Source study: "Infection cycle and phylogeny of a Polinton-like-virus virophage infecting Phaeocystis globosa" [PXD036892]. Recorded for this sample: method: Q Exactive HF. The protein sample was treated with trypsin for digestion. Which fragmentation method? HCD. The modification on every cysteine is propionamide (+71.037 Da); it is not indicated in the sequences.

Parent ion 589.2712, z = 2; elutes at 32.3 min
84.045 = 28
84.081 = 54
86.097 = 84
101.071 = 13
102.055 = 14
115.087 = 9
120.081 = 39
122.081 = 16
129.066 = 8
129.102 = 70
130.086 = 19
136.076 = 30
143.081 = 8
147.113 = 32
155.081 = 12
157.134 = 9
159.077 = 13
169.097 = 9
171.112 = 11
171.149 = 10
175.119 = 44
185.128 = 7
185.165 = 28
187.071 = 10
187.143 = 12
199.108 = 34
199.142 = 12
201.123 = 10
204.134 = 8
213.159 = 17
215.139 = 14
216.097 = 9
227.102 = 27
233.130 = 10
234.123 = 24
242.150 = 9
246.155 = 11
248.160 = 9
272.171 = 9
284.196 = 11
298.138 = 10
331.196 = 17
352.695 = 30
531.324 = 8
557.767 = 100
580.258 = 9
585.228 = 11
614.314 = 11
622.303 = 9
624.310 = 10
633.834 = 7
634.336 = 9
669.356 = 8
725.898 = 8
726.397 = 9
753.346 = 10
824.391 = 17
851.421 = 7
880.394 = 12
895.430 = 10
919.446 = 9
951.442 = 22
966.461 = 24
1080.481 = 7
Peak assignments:
147.113  y1
880.394  y8
951.442  y9
1080.481  y10
227.102  b2
298.138  b3
129.102  y1-H2O
130.086  y1-NH3
199.108  a2
580.258  p-H2O²⁺
84.045  imm. E-H2O
84.081  imm. K-NH3
102.055  imm. E
120.081  imm. F
Possible sequences:
- PEAGEEGDFVK	0.65
- something else	0.35